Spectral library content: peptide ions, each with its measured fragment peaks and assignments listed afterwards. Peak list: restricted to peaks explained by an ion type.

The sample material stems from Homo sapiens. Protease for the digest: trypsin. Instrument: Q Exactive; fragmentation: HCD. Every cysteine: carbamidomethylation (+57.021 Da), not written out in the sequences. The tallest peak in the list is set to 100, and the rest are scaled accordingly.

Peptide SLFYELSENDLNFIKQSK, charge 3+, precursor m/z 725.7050
173.128 100 a(2)
189.086 4 int SE-CO
199.071 3 int SE-H2O
201.123 46 b(2)
215.139 11 int EL-CO
217.081 7 int SE
230.076 3 int ND
234.144 9 y(2)
243.133 3 int EL
265.118 10 int YE-CO
283.144 39 int FY-CO
293.113 21 int YE
311.138 20 int FY
343.163 3 int NDL
344.193 8 y(3)-H2O
345.175 8 y(3)-NH3
348.190 17 b(3)
362.203 11 y(3)
375.202 2 int LNF
406.197 5 int YEL
440.181 17 int FYE
446.151 6 int SEND
472.285 4 y(4)-H2O
489.291 3 y(8)++
490.298 29 y(4)
493.239 3 b(4)-H2O
553.264 3 int LFYE
603.382 12 y(5)
603.828 6 y(10)++
659.349 2 y(11)-H2O++
668.351 6 y(11)++
702.856 3 y(12)-H2O++
703.349 3 y(12)-NH3++
711.863 28 y(12)++
750.454 10 y(6)
759.393 2 y(13)-H2O++
759.897 5 y(13)-NH3++
768.405 23 y(13)++
823.923 7 y(14)-H2O++
824.424 12 y(14)-H2O++ iso1
832.928 13 y(14)++
833.430 14 y(14)++ iso1
864.492 17 y(7)
914.460 17 y(15)++
977.574 11 y(8)
987.992 10 y(16)++
988.492 15 y(16)++ iso1
1092.611 7 y(9)
1206.647 12 y(10)
1335.684 5 y(11)
1405.692 3 y(12)-NH3
1422.723 15 y(12)
1518.769 3 y(13)-NH3
1535.808 6 y(13)
How sure: 99%

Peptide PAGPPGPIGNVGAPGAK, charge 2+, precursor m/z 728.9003
127.087 45 int GP-CO
129.102 23 y(1)-H2O
130.087 9 y(1)-NH3
141.102 15 a(2)
143.118 12 int IG-CO
147.113 17 y(1)
155.081 50 int GP
169.097 13 b(2)
171.113 7 int IG
201.123 11 y(2)-NH3
218.150 7 y(2)
226.118 39 b(3)
252.133 9 int GPP
275.171 8 y(3)
323.171 14 b(4)
372.224 76 y(4)
477.245 13 b(6)
500.284 13 y(6)
519.295 7 y(12)++
567.817 16 y(13)++
599.354 9 y(7)
616.343 100 y(14)++
644.854 21 y(15)++
687.388 6 b(8)
720.381 6 p-NH3++
770.418 16 y(9)
883.506 6 y(10)
980.552 27 y(11)
1037.578 21 y(12)
1085.569 13 b(13)
1134.627 69 y(13)
1288.696 7 y(15)
1289.697 7 y(15) iso1
How sure: 99%

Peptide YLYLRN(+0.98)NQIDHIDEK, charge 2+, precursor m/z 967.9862
136.076 11 Y immonium
147.113 9 y(1)
249.159 15 a(2)
258.145 15 y(2)-H2O
276.155 23 y(2)
277.155 16 b(2)
366.177 12 int IDH
391.181 39 y(3)
440.216 7 b(3)
481.203 7 int DHID
504.268 20 y(4)
641.324 53 y(5)
716.356 62 b(11)++
756.350 18 y(6)
772.895 10 b(12)++
821.397 9 b(13)-H2O++
821.900 13 b(13)-NH3++
824.431 16 b(6)
830.409 79 b(13)++
894.930 23 b(14)++
895.431 32 b(14)++ iso1
938.473 21 b(7)
958.977 33 p-H2O++
959.477 43 p-NH3++
1066.523 15 b(8)
1111.540 9 y(9)
1151.625 12 a(9)
1179.617 24 b(9)
1277.614 7 b(10)-NH3
1294.642 100 b(10)
1431.702 25 b(11)
1516.782 10 a(12)
1544.787 15 b(12)
1659.822 13 b(13)
How sure: 98%

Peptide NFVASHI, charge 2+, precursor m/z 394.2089
60.045 19 S immonium
72.081 47 V immonium
86.097 100 L/I immonium
87.056 16 a(1)
110.072 34 H immonium
120.081 64 F immonium
132.102 5 y(1)
225.098 16 int SH
234.123 88 a(2)
245.092 6 b(2)-NH3
251.150 4 y(2)-H2O
262.118 16 b(2)
269.161 42 y(2)
278.125 7 int ASH-H2O
296.135 18 int ASH
338.182 5 y(3)-H2O
356.192 25 y(3)
361.188 5 b(3)
409.221 7 y(4)-H2O
427.229 55 y(4)
508.288 5 y(5)-H2O
526.299 33 y(5)
How sure: 98%